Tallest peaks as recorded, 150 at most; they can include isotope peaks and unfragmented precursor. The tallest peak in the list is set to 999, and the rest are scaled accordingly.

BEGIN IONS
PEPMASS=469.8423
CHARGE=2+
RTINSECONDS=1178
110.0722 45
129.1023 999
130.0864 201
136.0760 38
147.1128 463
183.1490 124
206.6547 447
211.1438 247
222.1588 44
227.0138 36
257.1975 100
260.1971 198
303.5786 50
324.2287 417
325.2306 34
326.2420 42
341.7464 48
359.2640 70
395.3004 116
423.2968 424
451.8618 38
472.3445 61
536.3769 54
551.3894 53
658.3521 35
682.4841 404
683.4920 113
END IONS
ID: KKPIIVIK
Reliability: confident
Modified residues: none | Chemical formula: C46H87N11O9 | Share of listed intensity explained: 74% | Bond coverage: 5 of 7 | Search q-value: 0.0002 | Order taken from the database: P3-I4
Assignments: 147.1128 (y1+) | 260.1971 (y2+) | 359.2640 (y3+) | 472.3445 (y4+) | 682.4841 (y6+) | 341.7464 (y6++) | 257.1975 (b2+) | 129.1023 (y1-H2O+) | 130.0864 (y1-NH3+) | 324.2287 (int PII) | 326.2420 (int IIV) | 423.2968 (int PIIV) | 536.3769 (int PIIVI) | 325.2306 (int PII isotope) | 683.4920 (y6+ isotope)

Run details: Biological source: Pyrococcus furiosus. His-tag pulldown on MagneHis beads from lysed cells, acetone precipitation, SDS-PAGE with 23 gel slices, in-gel trypsin digestion, C18 nanoLC, Q Exactive HF DDA Top30; Mascot-merged results per lane. Experimental condition: strain: HisOnly; material: His-tag affinity eluate from cell lysate; genotype: plasmid expressing 6xHis-tag only; treatment: pulldown bait: His-tag only (control); time: 12 hours growth; medium: half-strength SME with yeast extract, peptone, pyruvate; setting: 95 °C, anaerobic. The digest was prepared with trypsin. These spectra were measured on Q Exactive HF.